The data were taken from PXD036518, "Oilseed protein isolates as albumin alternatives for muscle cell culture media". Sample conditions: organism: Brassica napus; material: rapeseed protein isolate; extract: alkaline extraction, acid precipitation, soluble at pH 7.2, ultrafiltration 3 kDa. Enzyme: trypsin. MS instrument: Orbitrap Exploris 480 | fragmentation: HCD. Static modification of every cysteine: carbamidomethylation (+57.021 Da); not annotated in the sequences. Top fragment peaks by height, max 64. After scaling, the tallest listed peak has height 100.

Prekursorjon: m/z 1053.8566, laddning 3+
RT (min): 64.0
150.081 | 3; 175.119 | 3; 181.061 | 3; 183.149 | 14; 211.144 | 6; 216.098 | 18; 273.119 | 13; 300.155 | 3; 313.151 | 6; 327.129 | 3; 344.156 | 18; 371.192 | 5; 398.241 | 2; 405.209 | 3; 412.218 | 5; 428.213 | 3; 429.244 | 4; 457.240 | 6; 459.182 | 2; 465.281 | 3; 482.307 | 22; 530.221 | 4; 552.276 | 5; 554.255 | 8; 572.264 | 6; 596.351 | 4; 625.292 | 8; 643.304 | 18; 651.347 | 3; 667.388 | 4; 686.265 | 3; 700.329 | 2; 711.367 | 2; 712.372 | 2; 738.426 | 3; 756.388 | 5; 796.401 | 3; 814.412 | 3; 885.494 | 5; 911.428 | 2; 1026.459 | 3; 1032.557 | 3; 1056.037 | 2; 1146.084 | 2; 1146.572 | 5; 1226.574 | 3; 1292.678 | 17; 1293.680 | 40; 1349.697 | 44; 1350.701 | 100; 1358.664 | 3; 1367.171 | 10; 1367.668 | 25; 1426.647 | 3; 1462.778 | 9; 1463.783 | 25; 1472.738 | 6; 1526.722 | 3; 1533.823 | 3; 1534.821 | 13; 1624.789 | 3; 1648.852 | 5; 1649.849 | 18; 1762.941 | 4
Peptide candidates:
1. SQPIPTEN[Deamidated]NEPVKVVVAESLDEMVFNSGK at M+1 [0.40]
2. SQPIPTENN[Deamidated]EPVKVVVAESLDEMVFNSGK at M+1 [0.35]
3. SQPIPTEN[Deamidated]N[Deamidated]EPVKVVVAESLDEMVFNSGK [0.15]
The 1 Da shift has two readings: isotope or deamidation.
Fragment annotation, taking the likeliest candidate:
150.081 | 3 = ?; 175.119 | 3 = ?; 181.061 | 3 = ?; 183.149 | 14 = ?; 211.144 | 6 = ?; 216.098 | 18 = b2; 273.119 | 13 = ?; 300.155 | 3 = ?; 313.151 | 6 = b3; 327.129 | 3 = ?; 344.156 | 18 = ?; 371.192 | 5 = ?; 398.241 | 2 = ?; 405.209 | 3 = y4; 412.218 | 5 = ?; 428.213 | 3 = ?; 429.244 | 4 = ?; 457.240 | 6 = ?; 459.182 | 2 = ?; 465.281 | 3 = ?; 482.307 | 22 = ?; 530.221 | 4 = ?; 552.276 | 5 = y5; 554.255 | 8 = ?; 572.264 | 6 = ?; 596.351 | 4 = ?; 625.292 | 8 = ?; 643.304 | 18 = ?; 651.347 | 3 = y6; 667.388 | 4 = ?; 686.265 | 3 = ?; 700.329 | 2 = ?; 711.367 | 2 = ?; 712.372 | 2 = ?; 738.426 | 3 = ?; 756.388 | 5 = ?; 796.401 | 3 = ?; 814.412 | 3 = ?; 885.494 | 5 = ?; 911.428 | 2 = y8; 1026.459 | 3 = y9; 1032.557 | 3 = ?; 1056.037 | 2 = ?; 1146.084 | 2 = y21^2; 1146.572 | 5 = ?; 1226.574 | 3 = y11; 1292.678 | 17 = ?; 1293.680 | 40 = ?; 1349.697 | 44 = ?; 1350.701 | 100 = ?; 1358.664 | 3 = y25-NH3^2; 1367.171 | 10 = y25^2; 1367.668 | 25 = y25^2+i; 1426.647 | 3 = y13; 1462.778 | 9 = ?; 1463.783 | 25 = ?; 1472.738 | 6 = ?; 1526.722 | 3 = ?; 1533.823 | 3 = ?; 1534.821 | 13 = ?; 1624.789 | 3 = y15; 1648.852 | 5 = ?; 1649.849 | 18 = ?; 1762.941 | 4 = ?